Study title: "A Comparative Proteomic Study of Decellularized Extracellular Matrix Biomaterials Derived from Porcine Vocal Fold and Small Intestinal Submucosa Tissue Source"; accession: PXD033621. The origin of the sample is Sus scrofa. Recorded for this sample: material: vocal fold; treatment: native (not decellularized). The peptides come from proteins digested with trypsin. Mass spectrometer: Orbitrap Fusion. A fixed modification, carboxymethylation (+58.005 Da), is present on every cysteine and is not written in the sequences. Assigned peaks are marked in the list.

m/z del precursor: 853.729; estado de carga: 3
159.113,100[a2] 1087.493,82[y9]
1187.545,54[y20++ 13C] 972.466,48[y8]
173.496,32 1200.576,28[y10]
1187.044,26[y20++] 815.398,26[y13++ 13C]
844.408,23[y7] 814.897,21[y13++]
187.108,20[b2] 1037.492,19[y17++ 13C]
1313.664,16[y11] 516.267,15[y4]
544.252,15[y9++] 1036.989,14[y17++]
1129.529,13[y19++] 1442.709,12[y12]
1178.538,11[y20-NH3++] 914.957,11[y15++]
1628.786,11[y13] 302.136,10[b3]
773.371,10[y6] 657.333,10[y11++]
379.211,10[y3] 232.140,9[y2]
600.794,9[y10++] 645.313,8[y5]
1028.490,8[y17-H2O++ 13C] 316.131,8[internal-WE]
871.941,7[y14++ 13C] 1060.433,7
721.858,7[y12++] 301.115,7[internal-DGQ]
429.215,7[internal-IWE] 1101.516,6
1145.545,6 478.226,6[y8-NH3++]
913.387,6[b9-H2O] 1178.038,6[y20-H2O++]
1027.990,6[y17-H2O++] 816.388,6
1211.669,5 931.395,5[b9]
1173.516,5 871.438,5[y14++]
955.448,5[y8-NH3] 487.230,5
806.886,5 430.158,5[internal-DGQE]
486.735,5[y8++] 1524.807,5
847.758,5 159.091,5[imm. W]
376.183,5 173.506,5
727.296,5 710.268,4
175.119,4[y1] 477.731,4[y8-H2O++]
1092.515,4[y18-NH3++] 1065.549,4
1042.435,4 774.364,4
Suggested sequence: SVDGQEDSIWELLN(deam)QAQEHFGR
ID confidence: high, 95%
Modifications: deamidation on N14; Molecular formula: C110H163N31O40; Monoisotopic mass: 2558.1674 Da; Matched intensity: 86%; Residues the ladder does not order: S1-V2, G4-Q5, E6-D7